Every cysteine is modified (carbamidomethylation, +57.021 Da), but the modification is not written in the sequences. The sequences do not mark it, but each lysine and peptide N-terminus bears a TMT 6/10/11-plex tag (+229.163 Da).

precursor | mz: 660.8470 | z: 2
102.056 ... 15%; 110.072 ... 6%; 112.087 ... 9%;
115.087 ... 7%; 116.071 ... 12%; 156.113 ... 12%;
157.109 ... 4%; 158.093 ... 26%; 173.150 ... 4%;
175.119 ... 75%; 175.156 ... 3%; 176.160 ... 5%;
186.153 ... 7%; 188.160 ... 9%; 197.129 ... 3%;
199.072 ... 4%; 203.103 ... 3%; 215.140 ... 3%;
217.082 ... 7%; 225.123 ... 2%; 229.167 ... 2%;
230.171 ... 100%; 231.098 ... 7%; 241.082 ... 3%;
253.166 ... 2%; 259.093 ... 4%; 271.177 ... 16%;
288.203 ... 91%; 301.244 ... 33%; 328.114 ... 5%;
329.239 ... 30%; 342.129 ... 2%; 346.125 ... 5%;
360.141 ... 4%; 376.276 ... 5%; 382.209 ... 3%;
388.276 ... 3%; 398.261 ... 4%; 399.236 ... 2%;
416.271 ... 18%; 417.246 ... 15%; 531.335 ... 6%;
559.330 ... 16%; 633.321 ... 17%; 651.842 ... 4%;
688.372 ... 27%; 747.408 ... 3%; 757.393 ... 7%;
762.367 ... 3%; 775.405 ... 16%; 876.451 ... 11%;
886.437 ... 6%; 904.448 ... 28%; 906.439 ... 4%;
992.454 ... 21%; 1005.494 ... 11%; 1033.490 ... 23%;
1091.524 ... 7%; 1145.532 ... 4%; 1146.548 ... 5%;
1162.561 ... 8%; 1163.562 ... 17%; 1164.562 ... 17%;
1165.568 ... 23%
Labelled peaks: 230.171 = whole tag, 288.203 = y2, 175.119 = y1, 301.244 = a1, 329.239 = b1, 904.448 = b6, 688.372 = b4, 158.093 = y1-NH3, 1033.490 = b7, 992.454 = y8, 416.271 = b2, 633.321 = y5, 559.330 = b3, 775.405 = b5, 271.177 = y2-NH3, 417.246 = y3, 102.056 = Imm-E, 876.451 = a6, 1005.494 = a7, 112.087 = Imm-R-NH3, 231.098 = int(SE(me)), 217.082 = int(ES), 757.393 = b5-H2O, 886.437 = b6-H2O, 531.335 = a3, 328.114 = int(ESE-H2O), 346.125 = int(ESE), 651.842 = prec-H2O++, 360.141 = int(SE(me)E), 157.109 = y1-H2O, 199.072 = int(ES-H2O), 259.093 = int(EE), 398.261 = b2-H2O, 747.408 = a5, 241.082 = int(EE-H2O), 762.367 = y6, 203.103 = int(SE(me)-CO), 388.276 = a2, 342.129 = int(SE(me)E-H2O), 399.236 = y3-H2O
Peptide call: VSE(me)ESEELR, high
Bonds covered: 8 of 8; Taxon: Mus musculus; Observed mass: 1319.679 Da; Residues the ladder does not order: none

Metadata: The analysed material came from Mus musculus. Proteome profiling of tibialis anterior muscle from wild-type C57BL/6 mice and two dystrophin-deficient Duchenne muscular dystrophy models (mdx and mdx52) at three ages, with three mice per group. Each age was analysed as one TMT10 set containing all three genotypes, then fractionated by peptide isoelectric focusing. Experimental condition: strain: C57BL/6 background; material: tibialis anterior muscle; health: mixed: healthy and Duchenne muscular dystrophy models; multiplexed genotypes: wild type, mdx, mdx52 (3 mice each); fraction: IEF fraction 33. The proteins had been digested by trypsin. Instrument: Q Exactive; fragmentation: HCD.